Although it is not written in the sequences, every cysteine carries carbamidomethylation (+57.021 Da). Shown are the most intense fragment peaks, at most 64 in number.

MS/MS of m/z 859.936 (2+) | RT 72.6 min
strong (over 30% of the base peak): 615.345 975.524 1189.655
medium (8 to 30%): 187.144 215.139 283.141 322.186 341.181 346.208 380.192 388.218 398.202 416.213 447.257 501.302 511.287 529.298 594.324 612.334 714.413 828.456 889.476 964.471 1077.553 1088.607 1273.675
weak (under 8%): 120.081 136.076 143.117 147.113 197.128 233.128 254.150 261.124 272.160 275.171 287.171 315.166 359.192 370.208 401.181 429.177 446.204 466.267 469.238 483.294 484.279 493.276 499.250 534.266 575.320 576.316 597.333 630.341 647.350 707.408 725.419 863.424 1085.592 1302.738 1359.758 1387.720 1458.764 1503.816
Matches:
1. YPANPVLTSEIPDFR [good]
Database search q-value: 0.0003
Neutral mass: 1717.857 Da
Order not fixed by the main ion series: Y1-P2, P5-V6, S9-E10, P12-D13, F14-R15
Assigned peaks: 322.186 = y2; 534.266 = y4; 647.350 = y5; 863.424 = y7; 964.471 = y8; 1077.553 = y9; 1273.675 = y11; 1387.720 = y12; 1458.764 = y13; 261.124 = b2; 446.204 = b4; 429.177 = b4-NH3; 233.128 = a2; 120.081 = imm. F; 136.076 = imm. Y
Looks chimeric with: TLGSGITIFNVPATAGAK, 2+, precursor 859.47. Ions: 147.113 = y1; 215.139 = b2; 272.160 = b3; 275.171 = y3; 346.208 = y4; 359.192 = b4; 416.213 = b5; 447.257 = y5; 529.298 = b6; 615.345 = y7; 630.341 = b7; 714.413 = y8; 828.456 = y9; 975.524 = y10; 1088.607 = y11; 1189.655 = y12; 1302.738 = y13; 1359.758 = y14; 1503.816 = y16

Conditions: The sample comes from Segatella baroniae B14. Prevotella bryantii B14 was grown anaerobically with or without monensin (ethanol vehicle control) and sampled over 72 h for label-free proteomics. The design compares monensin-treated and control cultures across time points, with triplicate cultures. Recorded for this sample: strain: B14; material: cells; medium: M2-B. Proteolytic enzyme: trypsin. Tandem mass spectra were obtained on Q Exactive HF by means of HCD fragmentation.